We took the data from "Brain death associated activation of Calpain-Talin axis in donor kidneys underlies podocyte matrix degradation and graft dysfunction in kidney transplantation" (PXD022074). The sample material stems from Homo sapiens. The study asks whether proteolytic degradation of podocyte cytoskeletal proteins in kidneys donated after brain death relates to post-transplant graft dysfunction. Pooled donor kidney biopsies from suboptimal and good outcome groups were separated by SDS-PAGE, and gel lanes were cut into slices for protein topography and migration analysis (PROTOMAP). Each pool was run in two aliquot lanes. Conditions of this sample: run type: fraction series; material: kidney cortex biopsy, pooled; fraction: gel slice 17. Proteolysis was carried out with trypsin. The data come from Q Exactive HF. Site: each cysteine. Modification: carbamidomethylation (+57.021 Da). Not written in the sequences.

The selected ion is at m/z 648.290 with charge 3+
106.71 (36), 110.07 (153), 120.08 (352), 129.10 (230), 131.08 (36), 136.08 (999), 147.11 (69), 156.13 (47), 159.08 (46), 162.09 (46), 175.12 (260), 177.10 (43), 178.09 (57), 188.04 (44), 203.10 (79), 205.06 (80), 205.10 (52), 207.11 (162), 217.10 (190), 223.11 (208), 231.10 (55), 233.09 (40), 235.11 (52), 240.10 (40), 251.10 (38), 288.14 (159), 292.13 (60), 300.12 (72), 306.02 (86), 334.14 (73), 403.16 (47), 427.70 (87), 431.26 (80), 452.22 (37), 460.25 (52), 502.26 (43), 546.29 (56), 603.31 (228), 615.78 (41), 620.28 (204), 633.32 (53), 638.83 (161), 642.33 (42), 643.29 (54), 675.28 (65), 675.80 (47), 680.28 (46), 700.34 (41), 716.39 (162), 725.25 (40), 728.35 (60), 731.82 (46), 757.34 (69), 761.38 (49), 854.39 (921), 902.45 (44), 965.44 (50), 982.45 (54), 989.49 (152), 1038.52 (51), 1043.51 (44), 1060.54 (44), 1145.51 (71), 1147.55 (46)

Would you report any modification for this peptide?
Affirmative: oxidation on M7.

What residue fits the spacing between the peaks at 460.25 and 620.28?
Spacing 160.03 -> cysteine (C) with carbamidomethylation, residue mass 160.03.

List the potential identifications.
YSTELGM(ox)YQPHCGLDR
Confidence: 90%

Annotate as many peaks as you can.
H immonium 110.07; Y immonium 136.08; y1 175.12; int. TE-CO 203.10; int. GM(ox) 205.06; a2 223.11; int. TE 231.10; b2-H2O 233.09; b2 251.10; int. YQ 292.13; b3-H2O 334.14; y7 2+ 427.70; y4 460.25; y5 620.28; y11-CH4SO 2+ 643.29; y11 2+ 675.28; int. PHCGLD 680.28; y6 757.34; y7 854.39; y8 982.45; y9 1145.51

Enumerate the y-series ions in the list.
y1, y4, y5, y6, y7, y8, y9 and y11.